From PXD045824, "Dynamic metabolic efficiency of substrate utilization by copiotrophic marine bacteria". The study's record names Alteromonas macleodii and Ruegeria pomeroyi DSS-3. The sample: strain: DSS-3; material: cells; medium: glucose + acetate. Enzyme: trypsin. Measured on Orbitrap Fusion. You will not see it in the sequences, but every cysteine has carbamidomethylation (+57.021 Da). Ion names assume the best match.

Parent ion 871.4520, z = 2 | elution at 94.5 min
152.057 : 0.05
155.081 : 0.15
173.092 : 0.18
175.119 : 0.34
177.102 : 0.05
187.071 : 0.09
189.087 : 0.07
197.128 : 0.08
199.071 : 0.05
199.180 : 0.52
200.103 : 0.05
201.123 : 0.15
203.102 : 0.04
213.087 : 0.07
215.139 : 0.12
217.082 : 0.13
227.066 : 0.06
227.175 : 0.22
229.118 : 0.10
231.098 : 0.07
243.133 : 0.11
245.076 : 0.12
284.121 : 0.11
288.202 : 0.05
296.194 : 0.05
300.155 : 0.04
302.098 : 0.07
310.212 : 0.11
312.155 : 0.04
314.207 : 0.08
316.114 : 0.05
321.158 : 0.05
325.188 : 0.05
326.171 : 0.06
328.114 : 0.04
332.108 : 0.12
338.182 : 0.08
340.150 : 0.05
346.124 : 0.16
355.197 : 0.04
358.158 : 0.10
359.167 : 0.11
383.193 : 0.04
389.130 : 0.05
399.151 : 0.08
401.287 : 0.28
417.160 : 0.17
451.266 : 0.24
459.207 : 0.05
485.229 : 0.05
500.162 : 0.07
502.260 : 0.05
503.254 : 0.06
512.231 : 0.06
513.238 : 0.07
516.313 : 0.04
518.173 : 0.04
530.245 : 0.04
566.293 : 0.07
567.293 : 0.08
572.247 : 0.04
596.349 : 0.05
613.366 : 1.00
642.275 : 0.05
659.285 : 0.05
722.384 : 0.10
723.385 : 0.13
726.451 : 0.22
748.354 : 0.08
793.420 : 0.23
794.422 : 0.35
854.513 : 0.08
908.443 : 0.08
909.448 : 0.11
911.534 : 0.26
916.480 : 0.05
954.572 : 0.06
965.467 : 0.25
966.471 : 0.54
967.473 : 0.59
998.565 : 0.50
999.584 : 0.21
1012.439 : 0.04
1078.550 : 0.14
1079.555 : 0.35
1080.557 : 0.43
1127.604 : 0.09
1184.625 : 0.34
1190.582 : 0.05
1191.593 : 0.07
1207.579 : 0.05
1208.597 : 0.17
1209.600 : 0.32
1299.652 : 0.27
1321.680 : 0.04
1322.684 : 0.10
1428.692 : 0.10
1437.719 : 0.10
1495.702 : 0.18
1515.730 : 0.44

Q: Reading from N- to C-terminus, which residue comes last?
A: Arginine (R)

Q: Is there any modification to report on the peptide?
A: Negative.

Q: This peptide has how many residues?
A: It contains 16 residues.

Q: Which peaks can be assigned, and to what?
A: y1 = 175.119; y2 = 288.202; y3 = 401.287; y4 = 516.313; y5 = 613.366; y6 = 726.451; y7 = 854.513; y8 = 911.534; y9 = 998.565; y10 = 1127.604; y11 = 1184.625; y12 = 1299.652; y13 = 1428.692; y14 = 1515.730; b2 = 227.175; b3 = 314.207; b3-18 = 296.194; a2 = 199.180; internal-EDG = 302.098; internal-IPD = 326.171; internal-SED = 332.108; internal-SEDG = 389.130

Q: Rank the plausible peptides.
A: LISEDGESGQIPDLIR (prob. 0.99)

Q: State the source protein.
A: GDSL-like lipase/acylhydrolase, putative (SPO3303, Q5LNA9, Ruegeria pomeroyi), residues 121 to 136.

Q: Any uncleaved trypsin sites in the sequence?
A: No missed cleavages.